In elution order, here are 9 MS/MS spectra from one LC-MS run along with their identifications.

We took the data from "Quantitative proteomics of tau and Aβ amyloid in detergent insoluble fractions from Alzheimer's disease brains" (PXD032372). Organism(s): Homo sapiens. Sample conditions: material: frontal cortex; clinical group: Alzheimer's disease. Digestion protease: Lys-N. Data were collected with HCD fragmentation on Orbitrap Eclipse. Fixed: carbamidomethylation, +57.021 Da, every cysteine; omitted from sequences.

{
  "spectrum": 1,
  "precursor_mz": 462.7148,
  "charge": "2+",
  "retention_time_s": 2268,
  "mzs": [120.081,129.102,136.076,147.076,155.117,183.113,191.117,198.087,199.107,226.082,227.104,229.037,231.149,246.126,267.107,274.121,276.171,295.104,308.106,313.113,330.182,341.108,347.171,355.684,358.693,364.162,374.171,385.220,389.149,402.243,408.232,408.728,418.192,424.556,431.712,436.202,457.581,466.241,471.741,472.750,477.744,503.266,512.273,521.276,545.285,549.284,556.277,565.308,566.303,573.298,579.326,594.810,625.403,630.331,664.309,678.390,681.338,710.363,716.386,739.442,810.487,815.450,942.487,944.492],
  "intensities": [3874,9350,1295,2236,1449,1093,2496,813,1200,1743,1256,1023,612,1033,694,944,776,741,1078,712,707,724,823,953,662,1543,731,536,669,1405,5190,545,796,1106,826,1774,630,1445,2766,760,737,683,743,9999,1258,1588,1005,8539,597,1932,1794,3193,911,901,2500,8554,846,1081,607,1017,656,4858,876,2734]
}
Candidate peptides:
- KFCLDNGA - 90%
Molecular formula: C39H61N11O13S
Source protein: Phosphoglycerate kinase 1 (PGK1, P00558)
Location: 48-55
Taxon: Homo sapiens
What each peak is: 120.081: imm(F) | 664.309: b5 | 147.076: y2 | 436.202: b3 | 549.284: b4 | 418.192: b7++ | 276.171: b2
Likely interfering peptide: KAFPEHLYQRV (3+), giving 402.243: y3 | 565.308: y4 | 573.298: b5 | 678.390: y5 | 710.363: b6 | 815.450: y6 | 944.492: y7

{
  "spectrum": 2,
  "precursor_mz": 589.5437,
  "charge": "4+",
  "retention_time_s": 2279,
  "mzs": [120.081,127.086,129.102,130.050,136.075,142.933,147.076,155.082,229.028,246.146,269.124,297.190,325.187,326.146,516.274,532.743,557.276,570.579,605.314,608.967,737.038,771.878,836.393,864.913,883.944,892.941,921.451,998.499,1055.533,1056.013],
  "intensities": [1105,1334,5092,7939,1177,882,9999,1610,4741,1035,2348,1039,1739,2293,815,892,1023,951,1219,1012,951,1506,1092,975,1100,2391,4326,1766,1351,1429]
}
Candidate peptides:
- KVLQHYQESDKGEELGPGNVQ - 90%
Molecular formula: C101H159N29O36
Source protein: Mitochondrial carrier homolog 2 (MTCH2, Q9Y6C9)
Location: 90-110
Taxon: Homo sapiens
What each peak is: 147.076: y1 | 130.050: y1-NH3 | 921.451: b16++ | 892.941: b15++ | 269.124: int(PGN) | 326.146: int(GPGN) | 998.499: b18++ | 325.187: int(LGPG) | 155.082: int(GP) | 771.878: b13++ | 1055.533: b19++ | 127.086: int(GP-CO) | 136.075: imm(Y) | 883.944: b15-H2O++ | 836.393: b14++ | 246.146: y2 | 737.038: b20+++

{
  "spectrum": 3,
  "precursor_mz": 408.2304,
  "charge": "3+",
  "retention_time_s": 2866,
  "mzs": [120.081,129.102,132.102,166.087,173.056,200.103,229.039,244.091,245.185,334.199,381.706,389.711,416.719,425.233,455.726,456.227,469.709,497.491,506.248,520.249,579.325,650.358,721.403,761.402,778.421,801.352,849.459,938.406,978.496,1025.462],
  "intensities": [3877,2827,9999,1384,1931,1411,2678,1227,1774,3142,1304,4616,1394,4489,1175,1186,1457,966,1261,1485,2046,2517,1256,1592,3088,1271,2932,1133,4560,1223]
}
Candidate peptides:
- KEHALAQAELL - 99%
Molecular formula: C54H91N15O17
Source protein: Secretory carrier-associated membrane protein 1 (SCAMP1, O15126)
Location: 78-88
Taxon: Homo sapiens
What each peak is: 132.102: y1 | 389.711: b7++ | 978.496: b9 | 425.233: b8++ | 778.421: b7 | 849.459: b8 | 650.358: b6 | 579.325: b5 | 245.185: y2 | 761.402: b7-NH3 | 200.103: int(AQ) | 416.719: b8-NH3++

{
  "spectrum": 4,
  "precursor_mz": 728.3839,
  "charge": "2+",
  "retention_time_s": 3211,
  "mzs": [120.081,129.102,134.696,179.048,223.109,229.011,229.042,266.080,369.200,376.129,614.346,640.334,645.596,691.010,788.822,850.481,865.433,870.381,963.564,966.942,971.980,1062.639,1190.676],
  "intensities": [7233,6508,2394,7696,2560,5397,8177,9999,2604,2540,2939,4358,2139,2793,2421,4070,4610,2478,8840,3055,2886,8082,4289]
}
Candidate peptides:
- KASAGPQPLLVQSC - 99%
Molecular formula: C62H106N18O20S
Source protein: Talin-1 (TLN1, Q9Y490)
Location: 943-956
Taxon: Homo sapiens
What each peak is: 266.080: y2 | 963.564: b10 | 1062.639: b11 | 179.048: y1 | 640.334: b7 | 1190.676: b12 | 850.481: b9 | 369.200: b8++ | 376.129: y3-H2O

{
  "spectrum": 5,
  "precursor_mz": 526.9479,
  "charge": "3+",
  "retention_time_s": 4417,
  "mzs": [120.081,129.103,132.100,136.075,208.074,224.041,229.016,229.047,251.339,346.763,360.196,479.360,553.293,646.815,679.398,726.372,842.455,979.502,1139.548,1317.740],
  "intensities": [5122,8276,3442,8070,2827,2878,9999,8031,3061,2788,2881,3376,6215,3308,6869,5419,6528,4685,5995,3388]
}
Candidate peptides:
- KPTICHYFMRLL - 90%
Molecular formula: C73H115N19O16S2
Source protein: NAD-dependent protein deacetylase sirtuin-2 (SIRT2, Q8IXJ6)
Location: 144-155
Taxon: Homo sapiens
What each peak is: 136.075: imm(Y) | 679.398: y5 | 842.455: y6 | 1139.548: y8 | 120.081: imm(F) | 979.502: y7 | 132.100: y1

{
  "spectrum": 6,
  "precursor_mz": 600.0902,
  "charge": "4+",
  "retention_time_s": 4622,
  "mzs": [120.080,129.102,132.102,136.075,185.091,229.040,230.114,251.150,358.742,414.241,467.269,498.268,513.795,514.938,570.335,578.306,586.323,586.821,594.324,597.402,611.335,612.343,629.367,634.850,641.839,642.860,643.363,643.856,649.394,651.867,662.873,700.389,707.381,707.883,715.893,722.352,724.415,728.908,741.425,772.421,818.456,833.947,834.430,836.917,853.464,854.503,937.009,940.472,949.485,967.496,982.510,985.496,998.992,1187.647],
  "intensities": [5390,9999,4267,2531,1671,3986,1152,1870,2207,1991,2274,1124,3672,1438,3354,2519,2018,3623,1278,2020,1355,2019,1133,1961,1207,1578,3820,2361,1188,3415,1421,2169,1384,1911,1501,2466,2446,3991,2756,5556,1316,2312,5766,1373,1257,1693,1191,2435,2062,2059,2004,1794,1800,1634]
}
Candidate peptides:
- KRVIEDLSGPYIWVPARERL - 90%
Molecular formula: C110H177N31O29
Source protein: Disks large homolog 4 (DLG4, P78352)
Location: 705-724
Taxon: Homo sapiens
What each peak is: 772.421: y13++ | 132.102: y1 | 728.908: y12++ | 643.363: y10-NH3++ | 513.795: y8++ | 651.867: y10++ | 570.335: y9++ | 741.425: b6 | 136.075: imm(Y) | 724.415: y6-NH3 | 467.269: y11+++ | 700.389: y11++ | 854.503: b7 | 642.860: y10-H2O++

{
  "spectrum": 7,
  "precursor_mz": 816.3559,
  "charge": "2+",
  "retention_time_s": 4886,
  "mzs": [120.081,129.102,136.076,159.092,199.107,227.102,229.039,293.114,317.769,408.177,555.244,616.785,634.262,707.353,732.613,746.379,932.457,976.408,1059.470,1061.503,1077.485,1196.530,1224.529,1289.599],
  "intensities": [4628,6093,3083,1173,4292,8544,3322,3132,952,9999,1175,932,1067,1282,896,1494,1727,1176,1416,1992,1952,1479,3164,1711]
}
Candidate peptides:
- KVCMDLNDTFPEY - 90%
Molecular formula: C71H106N16O24S2
Source protein: Guanine deaminase (GDA, Q9Y2T3)
Location: 168-180
Taxon: Homo sapiens
What each peak is: 408.177: y3 | 227.102: int(PE) | 120.081: imm(F) | 199.107: int(PE-CO) | 1224.529: b10 | 293.114: y2-H2O | 136.076: imm(Y) | 1077.485: b9 | 1059.470: b9-H2O | 976.408: b8 | 555.244: y4 | 634.262: b5

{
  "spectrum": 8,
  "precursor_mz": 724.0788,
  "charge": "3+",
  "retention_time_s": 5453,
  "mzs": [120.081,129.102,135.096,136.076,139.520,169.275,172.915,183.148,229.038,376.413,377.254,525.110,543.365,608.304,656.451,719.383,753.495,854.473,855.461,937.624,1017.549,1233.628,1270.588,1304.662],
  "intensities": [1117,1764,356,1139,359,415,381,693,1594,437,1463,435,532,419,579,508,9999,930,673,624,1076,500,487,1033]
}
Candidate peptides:
- KVLAQQGEYSEAIPILRAAL - 90%
Molecular formula: C98H164N26O29
Source protein: Peptidyl-prolyl cis-trans isomerase FKBP8 (FKBP8, Q14318)
Location: 314-333
Taxon: Homo sapiens
What each peak is: 753.495: y7 | 377.254: y7++ | 136.076: imm(Y) | 1017.549: b9 | 1304.662: b12 | 854.473: b8 | 937.624: y9 | 656.451: y6 | 543.365: y5 | 1233.628: b11 | 608.304: b11-H2O++

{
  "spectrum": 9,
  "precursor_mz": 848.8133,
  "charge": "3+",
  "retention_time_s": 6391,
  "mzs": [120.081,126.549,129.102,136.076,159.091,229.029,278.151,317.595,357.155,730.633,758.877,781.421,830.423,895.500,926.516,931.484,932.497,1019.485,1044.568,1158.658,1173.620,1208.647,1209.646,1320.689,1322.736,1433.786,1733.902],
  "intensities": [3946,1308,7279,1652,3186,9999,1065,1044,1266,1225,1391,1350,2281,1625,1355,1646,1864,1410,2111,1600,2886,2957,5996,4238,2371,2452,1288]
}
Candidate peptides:
- KTLLEILDGKIFELTELRDNLA - 90%
Molecular formula: C115H194N28O36
Source protein: Homer protein homolog 1 (HOMER1, Q86YM7)
Location: 327-348
Taxon: Homo sapiens
What each peak is: 1320.689: y11 | 120.081: imm(F) | 1208.647: y21++ | 1173.620: y10 | 1433.786: y12 | 830.423: y7 | 1044.568: y9 | 931.484: y8 | 781.421: y13++ | 1733.902: y15